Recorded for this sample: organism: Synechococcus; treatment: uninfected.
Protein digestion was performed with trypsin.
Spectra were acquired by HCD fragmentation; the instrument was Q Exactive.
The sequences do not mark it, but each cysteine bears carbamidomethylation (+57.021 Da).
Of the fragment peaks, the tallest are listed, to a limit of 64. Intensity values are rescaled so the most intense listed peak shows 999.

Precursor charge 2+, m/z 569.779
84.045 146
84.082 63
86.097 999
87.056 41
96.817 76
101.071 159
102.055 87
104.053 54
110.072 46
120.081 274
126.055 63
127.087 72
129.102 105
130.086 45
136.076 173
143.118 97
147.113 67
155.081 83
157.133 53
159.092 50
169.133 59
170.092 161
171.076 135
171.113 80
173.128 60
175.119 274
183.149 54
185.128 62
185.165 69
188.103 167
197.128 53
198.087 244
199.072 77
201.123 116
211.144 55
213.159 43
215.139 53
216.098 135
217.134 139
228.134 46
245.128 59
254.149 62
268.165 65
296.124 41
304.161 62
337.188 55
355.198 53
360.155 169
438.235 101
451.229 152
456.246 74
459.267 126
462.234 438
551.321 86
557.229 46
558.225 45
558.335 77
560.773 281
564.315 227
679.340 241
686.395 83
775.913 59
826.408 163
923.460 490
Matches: {"QSPFDLFER": "99%"}
Calculated monoisotopic mass: 1137.5455 Da
Explained intensity: 63%
Measured neutral mass: 1137.543 Da
Stretches of unproven order: Q1-S2
Interpreted peaks:
y1	175.119
y2	304.161
y3	451.229
y4	564.315
y5	679.340
y6	826.408
y7	923.460
y7 2+	462.234
b2	216.098
b2-H2O	198.087
b2-NH3	199.072
b3-NH3	296.124
b5-H2O	557.229
a1	101.071
a2	188.103
precursor-H2O 2+	560.773
internal-PF-CO	217.134
internal-PF	245.128
internal-PFD	360.155
imm. E-H2O	84.045
imm. L/I	86.097
imm. E	102.055
imm. F	120.081